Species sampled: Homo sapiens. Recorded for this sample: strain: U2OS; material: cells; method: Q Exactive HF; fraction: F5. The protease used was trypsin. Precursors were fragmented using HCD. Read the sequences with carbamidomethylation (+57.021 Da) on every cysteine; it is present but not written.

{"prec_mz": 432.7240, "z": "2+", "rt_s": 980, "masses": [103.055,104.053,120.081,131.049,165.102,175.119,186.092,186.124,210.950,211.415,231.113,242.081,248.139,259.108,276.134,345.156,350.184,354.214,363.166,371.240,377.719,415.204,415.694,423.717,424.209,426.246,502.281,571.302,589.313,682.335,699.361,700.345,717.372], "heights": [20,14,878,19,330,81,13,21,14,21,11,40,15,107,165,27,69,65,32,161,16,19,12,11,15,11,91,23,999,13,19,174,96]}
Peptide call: FQSMPVR [very strong]
Modified residues: none | Elemental formula: C38H61N11O10S | Monoisotopic mass: 863.4324 Da | Bond coverage: 5 of 6 | Source protein: M-phase inducer phosphatase 2 (CDC25B, P30305) | Residues: 149-155 | Taxon: Homo sapiens | Precursor neutral mass: 863.433 Da
Fragment ions:
| m/z | ion |
|---|---|
| 104.053 | imm M |
| 120.081 | imm F |
| 175.119 | y1 |
| 248.139 | a2 |
| 259.108 | b2-NH3 |
| 276.134 | b2 |
| 345.156 | b3-H2O |
| 350.184 | y6-H2O++ |
| 354.214 | y3-NH3 |
| 363.166 | b3 |
| 371.240 | y3 |
| 415.204 | int. SMPV |
| 423.717 | precursor-H2O++ |
| 424.209 | precursor-NH3++ |
| 502.281 | y4 |
| 571.302 | y5-H2O |
| 589.313 | y5 |
| 699.361 | y6-H2O |
| 700.345 | y6-NH3 |
| 717.372 | y6 |